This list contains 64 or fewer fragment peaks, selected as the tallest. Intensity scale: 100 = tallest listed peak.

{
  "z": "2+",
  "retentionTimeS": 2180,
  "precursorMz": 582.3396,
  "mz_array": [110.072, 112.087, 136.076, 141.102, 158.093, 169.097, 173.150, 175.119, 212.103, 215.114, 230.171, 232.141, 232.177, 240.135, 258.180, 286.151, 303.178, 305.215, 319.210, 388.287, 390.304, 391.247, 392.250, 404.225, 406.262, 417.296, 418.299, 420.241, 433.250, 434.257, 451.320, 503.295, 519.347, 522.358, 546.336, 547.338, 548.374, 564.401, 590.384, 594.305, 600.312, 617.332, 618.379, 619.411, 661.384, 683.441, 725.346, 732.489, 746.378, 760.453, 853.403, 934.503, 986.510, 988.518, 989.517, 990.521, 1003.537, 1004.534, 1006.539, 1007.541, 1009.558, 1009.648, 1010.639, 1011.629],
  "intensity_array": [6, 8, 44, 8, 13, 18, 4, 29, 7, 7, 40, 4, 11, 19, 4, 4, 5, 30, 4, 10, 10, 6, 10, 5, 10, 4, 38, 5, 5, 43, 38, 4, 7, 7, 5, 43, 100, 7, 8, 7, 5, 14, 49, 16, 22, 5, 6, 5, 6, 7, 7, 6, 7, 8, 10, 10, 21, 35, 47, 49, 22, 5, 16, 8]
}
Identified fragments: 175.119 [y1], 232.141 [y2], 303.178 [y3], 404.225 [y4], 503.295 [y5], 617.332 [y6], 746.378 [y7], 418.299 [b1], 547.338 [b2], 661.384 [b3], 760.453 [b4], 158.093 [y1-NH3], 215.114 [y2-NH3], 286.151 [y3-NH3], 600.312 [y6-NH3], 390.304 [a1], 519.347 [a2], 112.087 [imm R-NH3], 305.215 [tag ion]
Sequence: (tmtpro)-LENVTAGR
Assignment confidence: firm, 99%
Molecular formula: C43[13C]7H87N13[15N]2O16
Calculated monoisotopic mass: 1162.6631 Da
Mass error: +1.3 ppm
Share of listed intensity explained: 26%

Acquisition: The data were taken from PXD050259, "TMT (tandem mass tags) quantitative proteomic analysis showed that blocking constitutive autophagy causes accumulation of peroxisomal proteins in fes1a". Sample source (organism): Arabidopsis thaliana. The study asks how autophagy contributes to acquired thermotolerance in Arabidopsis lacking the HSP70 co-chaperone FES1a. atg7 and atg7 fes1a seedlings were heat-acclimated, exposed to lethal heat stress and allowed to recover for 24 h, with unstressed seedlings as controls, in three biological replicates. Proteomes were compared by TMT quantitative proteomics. The sample: material: seedlings; medium: MS solid medium. The proteins had been digested by trypsin. Peptides were fragmented with HCD and the spectra were recorded on Q Exactive HF.